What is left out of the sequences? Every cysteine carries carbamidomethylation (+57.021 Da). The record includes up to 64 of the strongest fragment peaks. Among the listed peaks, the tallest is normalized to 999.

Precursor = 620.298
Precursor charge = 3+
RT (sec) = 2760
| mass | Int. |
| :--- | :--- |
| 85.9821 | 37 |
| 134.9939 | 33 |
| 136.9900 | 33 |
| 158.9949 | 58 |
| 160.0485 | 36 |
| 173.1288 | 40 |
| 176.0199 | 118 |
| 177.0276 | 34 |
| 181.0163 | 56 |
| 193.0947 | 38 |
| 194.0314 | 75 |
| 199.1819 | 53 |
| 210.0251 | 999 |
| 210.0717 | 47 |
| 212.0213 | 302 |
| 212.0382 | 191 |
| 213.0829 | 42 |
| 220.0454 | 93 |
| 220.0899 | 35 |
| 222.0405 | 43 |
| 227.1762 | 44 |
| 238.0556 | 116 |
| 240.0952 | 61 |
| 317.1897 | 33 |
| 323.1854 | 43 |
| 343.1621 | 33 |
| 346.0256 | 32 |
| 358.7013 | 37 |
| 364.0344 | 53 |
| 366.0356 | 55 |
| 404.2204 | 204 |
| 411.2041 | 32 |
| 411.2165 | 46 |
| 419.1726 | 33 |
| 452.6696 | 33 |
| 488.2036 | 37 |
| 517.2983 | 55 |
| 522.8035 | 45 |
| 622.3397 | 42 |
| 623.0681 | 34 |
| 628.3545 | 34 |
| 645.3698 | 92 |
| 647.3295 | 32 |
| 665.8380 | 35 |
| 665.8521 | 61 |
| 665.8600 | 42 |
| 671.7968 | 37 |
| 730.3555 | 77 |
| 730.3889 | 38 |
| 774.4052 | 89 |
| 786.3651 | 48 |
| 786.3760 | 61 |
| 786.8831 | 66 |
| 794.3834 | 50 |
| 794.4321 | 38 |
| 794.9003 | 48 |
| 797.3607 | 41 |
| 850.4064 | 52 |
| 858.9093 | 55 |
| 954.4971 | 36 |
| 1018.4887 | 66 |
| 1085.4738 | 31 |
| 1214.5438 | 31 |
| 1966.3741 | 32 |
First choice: AAEQEAREAEEQLSAAR
Estimated confidence: firm, 99%
Chemical formula: C74H123N25O31; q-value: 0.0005; Organism: Chlamydomonas reinhardtii; Measured neutral mass: 1857.872 Da; Residues whose order the peaks leave open: A6-E10, A15-R17
Marked peaks: 317.1897 [y_3]; 323.1854 [y_6^2+]; 404.2204 [y_4]; 517.2983 [y_5]; 645.3698 [y_6]; 665.8380 [y_12^2+]; 671.7968 [b_12^2+]; 730.3555 [y_13^2+]; 774.4052 [y_7]; 794.3834 [y_14^2+]; 850.4064 [y_15-NH3^2+]; 858.9093 [y_15^2+]; 1085.4738 [b_10]; 1214.5438 [b_11]

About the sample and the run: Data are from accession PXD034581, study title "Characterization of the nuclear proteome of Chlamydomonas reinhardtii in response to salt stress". Source species: Chlamydomonas reinhardtii. Nuclei isolated and nuclear proteins extracted (CelLytic PN kit); DTT reduction, iodoacetamide alkylation, trypsin digestion, C18 STAGE-tip desalting; nanoLC (Acquity, BEH130 C18, 85 min gradient) with CaptiveSpray on a Q-TOF maXis 3G, LC-MS/MS. Sample conditions: strain: CC-503 cw92 mt+; material: cells; extract: nuclear proteins; medium: TAP medium; time: 24 h. The proteins underwent trypsin digestion. The data come from maXis.